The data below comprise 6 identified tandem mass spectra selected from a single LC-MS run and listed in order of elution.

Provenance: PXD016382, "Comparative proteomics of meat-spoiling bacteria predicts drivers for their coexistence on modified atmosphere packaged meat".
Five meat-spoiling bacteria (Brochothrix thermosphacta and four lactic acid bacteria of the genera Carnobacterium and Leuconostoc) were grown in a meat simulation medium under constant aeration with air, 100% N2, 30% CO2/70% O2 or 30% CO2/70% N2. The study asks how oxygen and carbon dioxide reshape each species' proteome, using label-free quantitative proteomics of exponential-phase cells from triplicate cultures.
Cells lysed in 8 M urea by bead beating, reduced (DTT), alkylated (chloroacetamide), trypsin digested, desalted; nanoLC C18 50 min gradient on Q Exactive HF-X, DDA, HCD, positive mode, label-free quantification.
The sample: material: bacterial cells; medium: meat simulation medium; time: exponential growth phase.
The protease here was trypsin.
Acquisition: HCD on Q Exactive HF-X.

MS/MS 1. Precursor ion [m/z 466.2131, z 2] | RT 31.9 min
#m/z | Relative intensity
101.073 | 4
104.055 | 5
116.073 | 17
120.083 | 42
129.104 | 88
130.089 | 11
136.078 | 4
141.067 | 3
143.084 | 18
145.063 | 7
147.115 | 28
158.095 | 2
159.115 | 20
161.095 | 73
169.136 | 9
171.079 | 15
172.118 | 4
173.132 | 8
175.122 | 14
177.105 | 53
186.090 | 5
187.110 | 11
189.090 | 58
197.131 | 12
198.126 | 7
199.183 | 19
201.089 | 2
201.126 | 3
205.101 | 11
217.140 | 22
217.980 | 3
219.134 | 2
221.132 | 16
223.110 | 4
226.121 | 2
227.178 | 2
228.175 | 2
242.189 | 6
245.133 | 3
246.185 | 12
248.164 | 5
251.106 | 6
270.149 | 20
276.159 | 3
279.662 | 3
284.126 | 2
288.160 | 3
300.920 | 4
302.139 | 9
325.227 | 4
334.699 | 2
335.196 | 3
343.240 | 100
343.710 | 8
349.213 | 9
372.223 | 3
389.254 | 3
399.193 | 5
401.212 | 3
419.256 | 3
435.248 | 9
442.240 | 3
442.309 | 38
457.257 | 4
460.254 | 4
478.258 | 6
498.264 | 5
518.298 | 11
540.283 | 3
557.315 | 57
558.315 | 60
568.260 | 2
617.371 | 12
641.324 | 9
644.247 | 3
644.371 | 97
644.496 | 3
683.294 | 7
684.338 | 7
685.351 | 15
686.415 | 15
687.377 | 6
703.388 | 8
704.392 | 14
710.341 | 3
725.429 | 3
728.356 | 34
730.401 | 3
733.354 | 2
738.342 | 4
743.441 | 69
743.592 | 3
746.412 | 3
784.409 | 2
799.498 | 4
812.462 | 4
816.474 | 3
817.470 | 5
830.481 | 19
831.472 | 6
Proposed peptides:
1. TFDYEEK | 0.85
2. another sequence or form | 0.15
PTMs: none; Theoretical neutral mass: 930.3971 Da; Intensity explained: 8%; Taxon: Brochothrix thermosphacta
Assigned peaks: 120.083 -> Imm-F, 130.089 -> y1-NH3, 136.078 -> Imm-Y, 147.115 -> y1, 221.132 -> a2, 276.159 -> y2, 568.260 -> y4, 683.294 -> y5

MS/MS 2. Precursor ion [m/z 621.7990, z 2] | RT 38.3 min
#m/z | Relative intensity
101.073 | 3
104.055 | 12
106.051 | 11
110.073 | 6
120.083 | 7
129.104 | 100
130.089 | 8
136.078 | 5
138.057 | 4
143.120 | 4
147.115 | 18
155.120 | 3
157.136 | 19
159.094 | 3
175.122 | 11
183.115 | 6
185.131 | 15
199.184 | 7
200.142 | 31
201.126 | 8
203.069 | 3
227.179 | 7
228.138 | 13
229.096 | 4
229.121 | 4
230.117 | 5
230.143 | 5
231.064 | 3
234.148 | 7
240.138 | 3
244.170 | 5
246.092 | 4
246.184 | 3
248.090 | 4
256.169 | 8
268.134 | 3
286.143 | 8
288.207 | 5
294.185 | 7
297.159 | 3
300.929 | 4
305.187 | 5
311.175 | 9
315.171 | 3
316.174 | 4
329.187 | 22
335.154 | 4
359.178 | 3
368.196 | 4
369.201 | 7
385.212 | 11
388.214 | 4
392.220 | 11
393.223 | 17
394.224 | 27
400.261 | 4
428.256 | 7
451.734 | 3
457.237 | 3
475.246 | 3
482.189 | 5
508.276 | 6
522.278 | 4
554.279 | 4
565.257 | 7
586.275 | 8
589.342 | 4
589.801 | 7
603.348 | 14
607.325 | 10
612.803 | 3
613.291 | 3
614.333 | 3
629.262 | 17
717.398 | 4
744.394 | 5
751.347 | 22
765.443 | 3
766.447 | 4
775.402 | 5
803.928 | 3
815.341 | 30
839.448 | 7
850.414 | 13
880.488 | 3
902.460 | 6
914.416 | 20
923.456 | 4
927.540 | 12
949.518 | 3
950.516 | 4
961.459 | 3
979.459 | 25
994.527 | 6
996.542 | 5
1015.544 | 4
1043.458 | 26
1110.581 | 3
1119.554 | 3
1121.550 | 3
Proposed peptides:
1. AKEVWFM(ox)C(cam)R | 0.99
PTMs: oxidation on M7 and carbamidomethylation on C8; Theoretical neutral mass: 1241.5685 Da; Intensity explained: 35%
Assigned peaks: 104.055 -> Imm-M, 120.083 -> Imm-F, 159.094 -> Imm-W, 175.122 -> y1, 183.115 -> b2-NH3, 200.142 -> b2, 311.175 -> b3-H2O, 329.187 -> b3, 335.154 -> y2, 400.261 -> a4, 428.256 -> b4, 482.189 -> y3, 554.279 -> y8-CH4SO(2+), 586.275 -> y8(2+), 589.801 -> p-CH4SO(2+), 612.803 -> p-H2O(2+), 613.291 -> p-NH3(2+), 614.333 -> b5, 629.262 -> y4, 751.347 -> y5-CH4SO, 815.341 -> y5, 850.414 -> y6-CH4SO, 914.416 -> y6, 979.459 -> y7-CH4SO, 1043.458 -> y7

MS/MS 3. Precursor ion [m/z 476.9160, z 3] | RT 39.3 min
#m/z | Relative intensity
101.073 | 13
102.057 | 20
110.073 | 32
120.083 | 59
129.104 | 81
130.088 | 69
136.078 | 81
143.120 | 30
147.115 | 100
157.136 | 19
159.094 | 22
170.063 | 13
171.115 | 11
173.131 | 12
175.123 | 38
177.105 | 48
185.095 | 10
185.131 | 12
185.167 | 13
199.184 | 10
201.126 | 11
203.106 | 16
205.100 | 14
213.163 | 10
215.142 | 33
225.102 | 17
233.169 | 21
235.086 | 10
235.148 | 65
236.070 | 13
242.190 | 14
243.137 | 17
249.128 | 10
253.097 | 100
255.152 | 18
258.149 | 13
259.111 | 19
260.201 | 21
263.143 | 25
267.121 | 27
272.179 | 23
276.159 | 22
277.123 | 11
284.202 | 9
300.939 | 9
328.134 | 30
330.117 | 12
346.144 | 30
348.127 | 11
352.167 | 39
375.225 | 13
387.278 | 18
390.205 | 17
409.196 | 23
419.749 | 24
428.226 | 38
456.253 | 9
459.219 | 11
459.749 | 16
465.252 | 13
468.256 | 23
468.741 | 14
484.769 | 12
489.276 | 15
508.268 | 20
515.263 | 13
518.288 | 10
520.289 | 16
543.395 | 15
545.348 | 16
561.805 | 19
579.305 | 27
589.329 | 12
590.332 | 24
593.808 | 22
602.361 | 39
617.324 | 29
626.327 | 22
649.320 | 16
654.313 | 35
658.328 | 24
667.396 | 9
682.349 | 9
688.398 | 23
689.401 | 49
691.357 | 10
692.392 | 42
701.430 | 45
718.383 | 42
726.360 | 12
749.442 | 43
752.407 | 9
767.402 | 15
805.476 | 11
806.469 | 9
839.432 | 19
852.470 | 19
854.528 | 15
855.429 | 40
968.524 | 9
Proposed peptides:
1. IEM(ox)ALHDTDVLR | 0.90
PTMs: oxidation on M3; Theoretical neutral mass: 1427.7079 Da; Intensity explained: 16%
Assigned peaks: 102.057 -> Imm-E, 110.073 -> Imm-H, 175.123 -> y1, 215.142 -> a2, 243.137 -> b2, 387.278 -> y3, 428.226 -> y7(2+), 484.769 -> y8(2+), 520.289 -> y9(2+), 561.805 -> y10-CH4SO(2+), 593.808 -> y10(2+), 626.327 -> y11-CH4SO(2+), 649.320 -> y11-H2O(2+), 658.328 -> y11(2+), 718.383 -> y6, 968.524 -> y8

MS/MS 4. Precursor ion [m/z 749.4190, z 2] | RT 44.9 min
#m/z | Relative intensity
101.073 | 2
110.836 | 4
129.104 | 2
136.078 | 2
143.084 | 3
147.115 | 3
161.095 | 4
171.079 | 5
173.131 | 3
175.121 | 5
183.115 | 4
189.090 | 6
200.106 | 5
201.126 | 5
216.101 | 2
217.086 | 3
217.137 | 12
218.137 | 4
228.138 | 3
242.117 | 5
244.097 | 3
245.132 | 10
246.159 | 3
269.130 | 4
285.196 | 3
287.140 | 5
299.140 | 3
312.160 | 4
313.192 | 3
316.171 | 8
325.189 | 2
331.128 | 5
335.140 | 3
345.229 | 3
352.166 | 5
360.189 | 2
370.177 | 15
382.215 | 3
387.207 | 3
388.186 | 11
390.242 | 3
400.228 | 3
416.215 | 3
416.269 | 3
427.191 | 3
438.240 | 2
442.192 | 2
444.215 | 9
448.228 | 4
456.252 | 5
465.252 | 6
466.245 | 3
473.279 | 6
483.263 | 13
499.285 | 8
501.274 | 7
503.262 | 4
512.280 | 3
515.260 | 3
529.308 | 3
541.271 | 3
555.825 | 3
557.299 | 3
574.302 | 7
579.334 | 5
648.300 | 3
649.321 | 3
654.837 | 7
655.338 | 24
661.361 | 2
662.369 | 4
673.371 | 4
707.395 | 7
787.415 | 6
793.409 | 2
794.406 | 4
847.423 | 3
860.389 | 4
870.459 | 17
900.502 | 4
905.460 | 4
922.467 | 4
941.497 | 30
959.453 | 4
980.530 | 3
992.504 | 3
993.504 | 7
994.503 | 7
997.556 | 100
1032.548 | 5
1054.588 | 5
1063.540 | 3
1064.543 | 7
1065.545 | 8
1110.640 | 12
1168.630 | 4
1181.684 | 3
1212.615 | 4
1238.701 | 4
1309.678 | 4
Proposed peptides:
1. TSAGALPLNVAAQER | 0.99
PTMs: none; Theoretical neutral mass: 1496.7947 Da; Intensity explained: 42%; Taxon: Brochothrix thermosphacta
Assigned peaks: 101.073 -> Imm-Q, 161.095 -> a2, 171.079 -> b2-H2O, 175.121 -> y1, 189.090 -> b2, 200.106 -> int AGA, 216.101 -> int SAG, 242.117 -> b3-H2O, 287.140 -> y2-NH3, 299.140 -> b4-H2O, 313.192 -> int AGAL, 325.189 -> int PLN, 370.177 -> b5-H2O, 388.186 -> b5, 473.279 -> a6, 483.263 -> b6-H2O, 499.285 -> y9(2+), 501.274 -> b6, 503.262 -> y4, 555.825 -> y10(2+), 574.302 -> y5, 673.371 -> y6, 787.415 -> y7, 900.502 -> y8, 980.530 -> y9-NH3, 997.556 -> y9, 1110.640 -> y10, 1181.684 -> y11, 1238.701 -> y12
Probable co-eluting peptide: ISENIAYQYAVAR, charge 2, m/z 749.40; its peaks: 201.126 -> b2, 246.159 -> y2, 345.229 -> y3, 416.269 -> y4, 444.215 -> b4, 557.299 -> b5, 579.334 -> y5, 707.395 -> y6, 870.459 -> y7, 941.497 -> y8, 1054.588 -> y9, 1168.630 -> y10

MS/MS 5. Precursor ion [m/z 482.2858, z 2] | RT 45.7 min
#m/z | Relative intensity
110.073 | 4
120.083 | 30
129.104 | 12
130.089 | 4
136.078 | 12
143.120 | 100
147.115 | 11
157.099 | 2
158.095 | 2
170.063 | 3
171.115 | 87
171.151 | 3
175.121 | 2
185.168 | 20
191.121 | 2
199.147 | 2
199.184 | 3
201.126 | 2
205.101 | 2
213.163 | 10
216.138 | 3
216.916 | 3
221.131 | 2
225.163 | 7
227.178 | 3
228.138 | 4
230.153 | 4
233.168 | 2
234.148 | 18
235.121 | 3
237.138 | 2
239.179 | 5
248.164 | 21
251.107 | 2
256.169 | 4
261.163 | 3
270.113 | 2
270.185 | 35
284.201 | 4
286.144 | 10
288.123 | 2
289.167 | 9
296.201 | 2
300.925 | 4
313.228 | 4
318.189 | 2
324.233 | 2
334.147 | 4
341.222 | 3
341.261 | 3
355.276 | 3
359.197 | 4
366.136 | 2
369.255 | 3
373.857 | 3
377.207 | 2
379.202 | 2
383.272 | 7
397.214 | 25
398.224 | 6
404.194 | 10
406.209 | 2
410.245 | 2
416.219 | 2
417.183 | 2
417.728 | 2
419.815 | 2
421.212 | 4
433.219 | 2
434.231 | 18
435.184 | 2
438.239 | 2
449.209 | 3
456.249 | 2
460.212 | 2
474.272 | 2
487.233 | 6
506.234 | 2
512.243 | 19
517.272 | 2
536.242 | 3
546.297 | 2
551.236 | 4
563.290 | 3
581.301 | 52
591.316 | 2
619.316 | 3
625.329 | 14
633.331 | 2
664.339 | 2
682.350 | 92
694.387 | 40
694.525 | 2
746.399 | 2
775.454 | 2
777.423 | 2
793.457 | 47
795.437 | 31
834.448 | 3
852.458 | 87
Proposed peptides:
1. AVVLFGETK | 0.99
PTMs: none; Theoretical neutral mass: 962.5437 Da; Intensity explained: 52%; Taxon: Brochothrix thermosphacta
Assigned peaks: 120.083 -> Imm-F, 129.104 -> y1-H2O, 130.089 -> y1-NH3, 143.120 -> a2, 147.115 -> y1, 171.115 -> b2, 171.151 -> int VV-CO, 185.168 -> int VL-CO, 199.147 -> int VV, 205.101 -> int FG, 213.163 -> int VL, 230.153 -> y2-H2O, 233.168 -> int LF-CO, 248.164 -> y2, 261.163 -> int LF, 270.113 -> int GET-H2O, 270.185 -> b3, 288.123 -> int GET, 318.189 -> int LFG, 334.147 -> int FGE, 355.276 -> a4, 359.197 -> y3-H2O, 377.207 -> y3, 383.272 -> b4, 416.219 -> y4-H2O, 434.231 -> y4, 563.290 -> y5-H2O, 581.301 -> y5, 694.387 -> y6, 793.457 -> y7
Probable co-eluting peptide: LGLGLDYSK, charge 2, m/z 483.28; its peaks: 234.148 -> y2, 284.201 -> b3, 341.222 -> b4, 397.214 -> y3, 512.243 -> y4, 625.329 -> y5, 682.350 -> y6, 795.437 -> y7, 852.458 -> y8

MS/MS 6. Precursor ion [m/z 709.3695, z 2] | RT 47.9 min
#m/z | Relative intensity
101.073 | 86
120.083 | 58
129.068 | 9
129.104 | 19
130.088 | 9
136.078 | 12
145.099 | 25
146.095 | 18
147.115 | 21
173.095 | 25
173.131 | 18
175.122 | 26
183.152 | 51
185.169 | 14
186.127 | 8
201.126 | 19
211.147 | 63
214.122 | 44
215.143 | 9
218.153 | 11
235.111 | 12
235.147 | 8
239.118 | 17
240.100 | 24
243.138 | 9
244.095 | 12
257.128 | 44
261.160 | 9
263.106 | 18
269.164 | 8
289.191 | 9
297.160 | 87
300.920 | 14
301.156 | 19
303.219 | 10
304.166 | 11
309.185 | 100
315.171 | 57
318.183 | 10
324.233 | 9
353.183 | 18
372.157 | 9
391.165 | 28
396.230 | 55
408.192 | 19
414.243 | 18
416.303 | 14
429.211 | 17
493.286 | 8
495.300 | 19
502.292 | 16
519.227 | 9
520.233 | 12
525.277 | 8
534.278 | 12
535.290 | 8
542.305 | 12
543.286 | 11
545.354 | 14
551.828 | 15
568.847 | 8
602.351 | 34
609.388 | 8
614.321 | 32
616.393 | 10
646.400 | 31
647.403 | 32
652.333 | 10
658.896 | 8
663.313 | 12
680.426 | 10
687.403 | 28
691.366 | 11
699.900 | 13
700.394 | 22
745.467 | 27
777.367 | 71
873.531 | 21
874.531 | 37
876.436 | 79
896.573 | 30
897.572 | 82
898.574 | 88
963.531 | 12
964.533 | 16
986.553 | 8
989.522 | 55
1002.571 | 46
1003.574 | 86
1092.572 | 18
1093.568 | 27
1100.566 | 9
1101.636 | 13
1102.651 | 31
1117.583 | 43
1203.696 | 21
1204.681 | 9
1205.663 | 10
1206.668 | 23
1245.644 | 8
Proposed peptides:
1. TAQQLVNEMVER | 0.99
PTMs: none; Theoretical neutral mass: 1416.7031 Da; Intensity explained: 22%
Assigned peaks: 101.073 -> Imm-Q, 145.099 -> a2, 173.095 -> b2, 175.122 -> y1, 301.156 -> b3, 304.166 -> y2, 429.211 -> b4, 525.277 -> b5-NH3, 534.278 -> y4, 542.305 -> b5, 614.321 -> y10-H2O(2+), 777.367 -> y6, 876.436 -> y7, 989.522 -> y8, 1100.566 -> y9-NH3, 1117.583 -> y9, 1245.644 -> y10